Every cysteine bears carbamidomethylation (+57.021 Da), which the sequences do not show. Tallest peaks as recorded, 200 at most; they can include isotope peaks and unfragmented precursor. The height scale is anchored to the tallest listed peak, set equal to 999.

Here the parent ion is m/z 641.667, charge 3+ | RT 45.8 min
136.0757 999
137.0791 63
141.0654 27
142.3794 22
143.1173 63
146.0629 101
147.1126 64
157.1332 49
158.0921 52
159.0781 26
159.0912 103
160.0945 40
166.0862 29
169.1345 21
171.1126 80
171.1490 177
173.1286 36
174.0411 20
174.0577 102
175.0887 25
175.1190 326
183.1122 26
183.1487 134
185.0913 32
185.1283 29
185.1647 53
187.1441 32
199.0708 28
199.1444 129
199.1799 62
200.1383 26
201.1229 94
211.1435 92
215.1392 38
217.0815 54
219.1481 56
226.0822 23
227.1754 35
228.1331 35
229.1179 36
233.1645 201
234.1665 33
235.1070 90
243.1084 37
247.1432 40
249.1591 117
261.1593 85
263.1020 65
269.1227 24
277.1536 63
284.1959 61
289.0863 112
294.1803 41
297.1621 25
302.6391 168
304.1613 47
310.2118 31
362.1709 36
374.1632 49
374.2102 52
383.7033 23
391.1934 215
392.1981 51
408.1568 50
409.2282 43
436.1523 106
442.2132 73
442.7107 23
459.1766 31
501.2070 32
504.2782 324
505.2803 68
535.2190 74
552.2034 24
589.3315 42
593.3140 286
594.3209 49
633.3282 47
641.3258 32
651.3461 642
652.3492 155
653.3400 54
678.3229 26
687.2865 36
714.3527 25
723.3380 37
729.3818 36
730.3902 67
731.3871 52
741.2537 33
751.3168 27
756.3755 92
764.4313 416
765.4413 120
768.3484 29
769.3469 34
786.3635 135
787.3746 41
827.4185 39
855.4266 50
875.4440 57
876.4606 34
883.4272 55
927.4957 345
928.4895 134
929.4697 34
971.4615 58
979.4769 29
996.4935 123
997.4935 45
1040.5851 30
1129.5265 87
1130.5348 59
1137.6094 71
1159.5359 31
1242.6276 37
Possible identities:
- VVENQTDPLYLFLSER	99%
Intensity explained: 58%
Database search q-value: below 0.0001
Species: Echinococcus multilocularis
Stretches of unproven order: E3-D7
Ions assigned:
imm Y: 136.08
imm Y 13C: 137.08
y1-NH3: 158.09
a2: 171.15
internal LS-CO: 173.13
y1: 175.12
internal LS-H2O: 183.11
internal PL-CO: 183.15
internal TD-H2O: 199.07
b2: 199.14
internal LS: 201.12
internal PL: 211.14
internal TD: 217.08
internal VE: 229.12
internal LF-CO: 233.16
internal LF-CO 13C: 234.17
internal NQ: 243.11
internal LY-CO: 249.16
internal LF: 261.16
internal LY: 277.15
y2: 304.16
y3-NH3: 374.16
y6-NH3^2: 374.21
y3: 391.19
y3 13C: 392.20
y4: 504.28
y4 13C: 505.28
y5: 651.35
y5 13C: 652.35
y6: 764.43
y6 13C: 765.44
b7-H2O: 768.35
b7: 786.36
y7: 927.50
b9-NH3: 979.48
b9: 996.49
b9 13C: 997.49
y8: 1040.59

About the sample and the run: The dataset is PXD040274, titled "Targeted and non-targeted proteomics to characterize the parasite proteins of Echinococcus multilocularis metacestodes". Sampled organism(s): Echinococcus multilocularis. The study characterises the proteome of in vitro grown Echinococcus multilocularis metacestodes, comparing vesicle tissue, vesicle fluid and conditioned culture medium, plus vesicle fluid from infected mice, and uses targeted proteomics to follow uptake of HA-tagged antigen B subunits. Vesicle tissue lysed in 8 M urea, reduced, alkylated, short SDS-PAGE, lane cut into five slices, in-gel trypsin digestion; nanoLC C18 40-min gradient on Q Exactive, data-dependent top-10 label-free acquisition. Sample conditions: material: metacestode vesicle tissue; method: nanoLC C18, Q Exactive, data-dependent label-free. The proteins were cleaved with trypsin. Ions fragmented via HCD.